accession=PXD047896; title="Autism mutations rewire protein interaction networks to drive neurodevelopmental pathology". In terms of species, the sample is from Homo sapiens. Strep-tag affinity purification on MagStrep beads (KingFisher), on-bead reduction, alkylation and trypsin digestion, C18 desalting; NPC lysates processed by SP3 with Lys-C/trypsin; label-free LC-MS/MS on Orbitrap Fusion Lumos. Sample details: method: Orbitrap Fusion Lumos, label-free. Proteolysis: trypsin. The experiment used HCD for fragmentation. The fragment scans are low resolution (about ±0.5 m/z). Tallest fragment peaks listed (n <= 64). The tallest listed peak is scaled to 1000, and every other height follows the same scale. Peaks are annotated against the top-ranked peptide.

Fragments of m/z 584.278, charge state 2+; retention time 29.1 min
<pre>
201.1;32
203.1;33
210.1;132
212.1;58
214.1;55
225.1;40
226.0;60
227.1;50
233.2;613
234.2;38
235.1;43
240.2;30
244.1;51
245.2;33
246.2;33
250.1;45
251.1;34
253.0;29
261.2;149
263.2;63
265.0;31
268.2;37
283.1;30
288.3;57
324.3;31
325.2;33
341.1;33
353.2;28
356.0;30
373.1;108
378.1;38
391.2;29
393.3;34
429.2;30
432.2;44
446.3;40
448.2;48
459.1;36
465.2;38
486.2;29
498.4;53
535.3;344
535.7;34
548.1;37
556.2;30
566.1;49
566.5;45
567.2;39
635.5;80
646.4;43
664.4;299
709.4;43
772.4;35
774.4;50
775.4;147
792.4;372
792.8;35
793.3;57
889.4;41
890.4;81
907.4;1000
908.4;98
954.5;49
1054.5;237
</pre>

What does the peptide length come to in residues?
9 residues in total.

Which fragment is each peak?
288.3 (y2 +IR) | 448.2 (y3 +C[Carbamidomethyl]) | 535.3 (y4 +S) | 268.2 (y4^2+) | 664.4 (y5 +E) | 792.4 (y6 +Q) | 907.4 (y7 +D) | 1054.5 (y8 +F) | 261.2 (b2 +LF) | 646.4 (y5-H2O) | 774.4 (y6-H2O) | 775.4 (y6-NH3) | 889.4 (y7-H2O) | 890.4 (y7-NH3) | 486.2 (b4-H2O) | 233.2 (a2) | 908.4 (y7 isotope)

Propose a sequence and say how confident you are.
LFDQESC[Carbamidomethyl]IR
Reliability: 0.99

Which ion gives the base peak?
What appears at m/z 907.4 is y7, namely the last 7 residues (DQESCIR), charge 1+.

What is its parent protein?
Tastin (TROAP, Q12815), residues 395 to 403.

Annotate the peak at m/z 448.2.
Assignment for m/z 448.2: y3, i.e. the last 3 residues (CIR), charge 1+.

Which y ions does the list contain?
y2, y3, y4, y5, y6, y7 and y8.